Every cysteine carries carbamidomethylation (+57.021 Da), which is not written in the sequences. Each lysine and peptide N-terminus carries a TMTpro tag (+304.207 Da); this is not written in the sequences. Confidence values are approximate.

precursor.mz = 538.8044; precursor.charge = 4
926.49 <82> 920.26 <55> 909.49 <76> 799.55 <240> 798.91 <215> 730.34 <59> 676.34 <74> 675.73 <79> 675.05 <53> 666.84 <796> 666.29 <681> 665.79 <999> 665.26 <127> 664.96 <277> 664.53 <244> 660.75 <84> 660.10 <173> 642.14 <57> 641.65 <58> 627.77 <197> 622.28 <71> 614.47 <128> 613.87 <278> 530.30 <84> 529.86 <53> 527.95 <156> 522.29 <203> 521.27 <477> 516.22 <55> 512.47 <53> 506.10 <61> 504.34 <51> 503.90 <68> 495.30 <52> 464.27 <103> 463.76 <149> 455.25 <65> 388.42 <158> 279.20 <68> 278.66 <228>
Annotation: 521.27 is b2, 613.87 is b6(2+), 278.66 is y4(2+), 798.91 is b10(2+), 522.29 is b2 iso1, 627.77 is b12(3+), 660.10 is b13(3+), 463.76 is y8(2+), 926.49 is y8, 909.49 is y8-NH3, 622.28 is b3, 730.34 is y10(2+)
Leading candidate: SETATKPSGEQRPR 99%
Molecular formula: C78[13C]14H156N24[15N]4O30 | Calculated mass: 2151.1893 Da | Error: -0.4 ppm | Share of listed intensity explained: 31% | Cleavages seen: 7 of 13 | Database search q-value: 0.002 | Protein: DNA polymerase I (polA, A0A291Q672) | Species: Streptomyces formicae | Order not shown by the fragments: S1-E2, T5-K6, P7-E10, Q11-R12

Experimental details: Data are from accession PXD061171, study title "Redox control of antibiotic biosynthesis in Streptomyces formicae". The sample material stems from Streptomyces formicae. Sample details: material: whole-cell biomass; medium: SFM agar; time: 5 days growth. Peptides were generated by digestion with trypsin. Data were collected with CID fragmentation on Orbitrap Eclipse. MS2 resolution: low (0.5 m/z tolerance).